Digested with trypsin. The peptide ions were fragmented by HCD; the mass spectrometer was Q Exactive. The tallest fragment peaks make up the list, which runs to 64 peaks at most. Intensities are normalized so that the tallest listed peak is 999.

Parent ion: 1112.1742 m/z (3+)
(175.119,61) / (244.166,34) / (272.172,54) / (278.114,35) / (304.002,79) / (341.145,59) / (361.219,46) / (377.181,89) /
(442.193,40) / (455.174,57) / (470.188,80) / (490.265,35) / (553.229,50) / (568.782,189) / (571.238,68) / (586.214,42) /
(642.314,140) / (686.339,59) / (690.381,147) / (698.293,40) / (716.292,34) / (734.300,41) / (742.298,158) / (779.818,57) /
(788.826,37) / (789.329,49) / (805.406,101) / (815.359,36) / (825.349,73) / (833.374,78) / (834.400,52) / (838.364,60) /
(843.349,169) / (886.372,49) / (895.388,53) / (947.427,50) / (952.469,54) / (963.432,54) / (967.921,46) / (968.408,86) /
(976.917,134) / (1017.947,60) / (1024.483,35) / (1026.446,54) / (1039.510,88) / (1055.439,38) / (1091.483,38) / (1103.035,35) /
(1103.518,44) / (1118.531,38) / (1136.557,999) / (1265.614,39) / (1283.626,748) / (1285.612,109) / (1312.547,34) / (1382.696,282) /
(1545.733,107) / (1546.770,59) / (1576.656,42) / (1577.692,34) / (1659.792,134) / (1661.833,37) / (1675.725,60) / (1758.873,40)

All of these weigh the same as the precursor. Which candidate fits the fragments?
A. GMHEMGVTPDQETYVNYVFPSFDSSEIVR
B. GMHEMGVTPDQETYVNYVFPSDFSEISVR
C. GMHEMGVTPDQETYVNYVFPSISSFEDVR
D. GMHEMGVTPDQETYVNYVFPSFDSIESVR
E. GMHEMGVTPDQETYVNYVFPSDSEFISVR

D

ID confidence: secure, 99%
Assignments: y10 1136.557, y11 1283.626, y12 1382.696, y10++ 568.782, b8 843.349, b7 742.298, y6 690.381, y11++ 642.314, y14 1659.792, b17++ 976.917, y13 1545.733, y7 805.406, internal YVN 377.181, y9 1039.510, b17-NH3++ 968.408, internal PDQE 470.188, b8-H2O 825.349, internal PDQET 571.238, y1 175.119, b15++ 838.364, b15 1675.725, b18-NH3++ 1017.947, internal PDQ 341.145, b14-H2O++ 779.818, b4 455.174, y8 952.469, b18++ 1026.446, b16++ 895.388, b16-H2O++ 886.372, b14++ M+1 789.329, b17-H2O++ 967.921, y3 361.219, b5 586.214, b14 1576.656, internal PDQETY 734.300, b13-H2O++ 698.293, y15 1758.873, internal TPDQ 442.193, y11-H2O 1265.614, y10-H2O 1118.531, b19-NH3++ 1091.483, b10 1055.439, b14++ 788.826, a8 815.359, internal NY 278.114, y4 490.265, b12 1312.547